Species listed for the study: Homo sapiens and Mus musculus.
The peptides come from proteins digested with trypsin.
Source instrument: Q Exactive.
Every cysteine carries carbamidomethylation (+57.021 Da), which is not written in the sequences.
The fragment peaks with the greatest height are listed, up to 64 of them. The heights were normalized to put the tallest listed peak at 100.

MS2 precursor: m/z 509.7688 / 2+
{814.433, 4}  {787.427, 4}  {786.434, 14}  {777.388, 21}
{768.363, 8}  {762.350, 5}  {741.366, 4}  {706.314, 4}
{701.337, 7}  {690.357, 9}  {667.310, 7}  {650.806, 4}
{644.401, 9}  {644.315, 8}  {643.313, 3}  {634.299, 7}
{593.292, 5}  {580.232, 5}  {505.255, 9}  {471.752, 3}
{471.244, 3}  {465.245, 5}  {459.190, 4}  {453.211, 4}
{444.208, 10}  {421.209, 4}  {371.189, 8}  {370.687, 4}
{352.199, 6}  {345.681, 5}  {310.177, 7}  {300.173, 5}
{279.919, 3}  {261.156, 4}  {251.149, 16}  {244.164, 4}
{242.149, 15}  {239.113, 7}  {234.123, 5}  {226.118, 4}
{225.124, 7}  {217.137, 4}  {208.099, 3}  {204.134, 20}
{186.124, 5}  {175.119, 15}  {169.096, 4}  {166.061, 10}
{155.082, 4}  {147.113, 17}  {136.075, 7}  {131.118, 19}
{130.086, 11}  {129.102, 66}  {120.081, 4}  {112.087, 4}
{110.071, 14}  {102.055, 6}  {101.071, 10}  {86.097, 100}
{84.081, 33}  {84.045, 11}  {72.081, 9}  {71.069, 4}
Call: LQSPQGFNK [firm, 99%]
Modified residues: none; Formula: C45H71N13O14; Bonds covered: 5 of 8; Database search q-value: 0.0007; Protein's organism: Mus musculus; Order not shown by the fragments: L1-Q2, P4-Q5, G6-F7
Peak assignments: 147.113 is y1 | 261.156 is y2 | 465.245 is y4 | 690.357 is y6 | 345.681 is y6++ | 777.388 is y7 | 242.149 is b2 | 129.102 is y1-H2O | 130.086 is y1-NH3 | 225.124 is b2-NH3 | 84.045 is immonium Q-NH3 | 84.081 is immonium K-NH3 | 86.097 is immonium L/I | 101.071 is immonium Q | 120.081 is immonium F